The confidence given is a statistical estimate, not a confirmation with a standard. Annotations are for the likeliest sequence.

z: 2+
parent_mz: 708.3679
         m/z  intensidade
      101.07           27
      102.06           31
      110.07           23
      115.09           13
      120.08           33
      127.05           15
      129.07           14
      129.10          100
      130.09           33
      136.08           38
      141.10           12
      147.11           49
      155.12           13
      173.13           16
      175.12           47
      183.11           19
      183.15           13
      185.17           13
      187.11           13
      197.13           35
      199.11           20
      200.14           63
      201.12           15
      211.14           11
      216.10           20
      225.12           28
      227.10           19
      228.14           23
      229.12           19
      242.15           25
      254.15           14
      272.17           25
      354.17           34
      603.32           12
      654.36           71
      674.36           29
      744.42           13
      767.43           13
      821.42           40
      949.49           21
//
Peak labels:
147.11  y1
603.32  y5
674.36  y6
821.42  y7
949.49  y8
225.12  b2
354.17  b3
129.10  y1-H2O
130.09  y1-NH3
197.13  a2
101.07  immonium Q
102.06  immonium E
120.08  immonium F
Possible peptides:
1) [Gln->pyro-Glu]-QIEIQFAQGDRK, 0.99
Modifications: cyclisation to pyroglutamate on the N-terminus | Precursor error: +0.5 ppm | Cleavages seen: 7 of 11 | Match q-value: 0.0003 | Observed mass: 1414.721 Da

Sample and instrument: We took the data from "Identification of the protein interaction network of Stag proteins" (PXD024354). Species: Homo sapiens. Sample conditions: strain: HCT116 RAD21-mAID-mClover OsTIR1; material: chromatin-bound protein immunoprecipitate. Digestion protease: trypsin. Spectra from Q Exactive. The software merged each recognised isotope cluster into one peak at charge 1.